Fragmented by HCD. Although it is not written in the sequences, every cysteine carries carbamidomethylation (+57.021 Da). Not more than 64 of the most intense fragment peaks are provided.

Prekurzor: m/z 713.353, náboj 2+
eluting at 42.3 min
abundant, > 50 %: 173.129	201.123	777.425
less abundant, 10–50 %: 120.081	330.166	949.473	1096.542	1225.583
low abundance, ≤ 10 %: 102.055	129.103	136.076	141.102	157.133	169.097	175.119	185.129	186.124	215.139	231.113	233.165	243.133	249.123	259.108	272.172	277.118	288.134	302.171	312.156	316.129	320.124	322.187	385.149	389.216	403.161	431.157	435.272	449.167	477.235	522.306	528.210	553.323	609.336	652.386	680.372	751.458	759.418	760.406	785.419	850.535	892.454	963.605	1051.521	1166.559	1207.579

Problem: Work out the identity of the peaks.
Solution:
m/z 175.119: y1+
m/z 322.187: y2+
m/z 435.272: y3+
m/z 522.306: y4+
m/z 609.336: y5+
m/z 680.372: y6+
m/z 777.425: y7+
m/z 389.216: y7++
m/z 892.454: y8+
m/z 949.473: y9+
m/z 1096.542: y10+
m/z 1225.583: y11+
m/z 201.123: b2+
m/z 330.166: b3+
m/z 477.235: b4+
m/z 759.418: y7-H2O+
m/z 760.406: y7-NH3+
m/z 1207.579: y11-H2O+
m/z 312.156: b3-H2O+
m/z 173.129: a2+
m/z 302.171: a3+
m/z 141.102: internal PA-CO
m/z 169.097: internal PA
m/z 215.139: internal LE-CO
m/z 243.133: internal LE
m/z 249.123: internal EF-CO
m/z 259.108: internal EF-H2O
m/z 277.118: internal EF
m/z 320.124: internal FGD
m/z 449.167: internal EFGD
m/z 102.055: E immonium
m/z 120.081: F immonium

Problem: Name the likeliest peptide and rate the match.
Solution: SLEFGDPASSLFR (confidence 0.99)
Apparently also in the isolation window: LASGEITQDDFLVVVHQIR, charge 3, m/z 714.05; its peaks: b2+ 185.129, y4+ 553.323, y5+ 652.386, y6+ 751.458, y8+ 963.605